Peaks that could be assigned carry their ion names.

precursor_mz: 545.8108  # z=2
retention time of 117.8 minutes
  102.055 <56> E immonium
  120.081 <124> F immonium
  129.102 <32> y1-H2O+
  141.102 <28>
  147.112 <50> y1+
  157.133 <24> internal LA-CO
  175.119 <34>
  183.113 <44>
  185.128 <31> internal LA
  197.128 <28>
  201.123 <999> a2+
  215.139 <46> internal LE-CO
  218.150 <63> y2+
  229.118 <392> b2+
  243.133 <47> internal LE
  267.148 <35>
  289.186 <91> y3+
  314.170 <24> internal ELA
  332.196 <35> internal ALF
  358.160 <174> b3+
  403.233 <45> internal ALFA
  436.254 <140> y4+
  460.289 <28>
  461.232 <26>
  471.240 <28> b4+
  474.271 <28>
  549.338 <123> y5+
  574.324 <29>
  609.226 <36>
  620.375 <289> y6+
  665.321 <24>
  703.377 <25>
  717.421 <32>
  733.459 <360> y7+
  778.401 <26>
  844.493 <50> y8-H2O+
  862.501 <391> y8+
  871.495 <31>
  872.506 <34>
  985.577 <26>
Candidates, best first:
#1 DLELALFAAK, probability 0.99
Modified residues: none
Elemental formula: C51H83N11O15
Monoisotopic mass: 1089.6070 Da
Matched intensity: 88%
Cleavages seen: 8 of 9
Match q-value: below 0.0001

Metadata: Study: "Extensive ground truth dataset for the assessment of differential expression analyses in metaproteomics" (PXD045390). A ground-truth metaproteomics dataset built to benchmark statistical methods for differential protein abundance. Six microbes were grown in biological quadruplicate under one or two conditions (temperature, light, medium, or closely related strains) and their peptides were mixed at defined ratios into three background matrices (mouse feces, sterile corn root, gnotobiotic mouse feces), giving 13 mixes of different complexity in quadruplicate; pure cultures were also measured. Digest: trypsin. These are HCD spectra acquired on Orbitrap Exploris 480.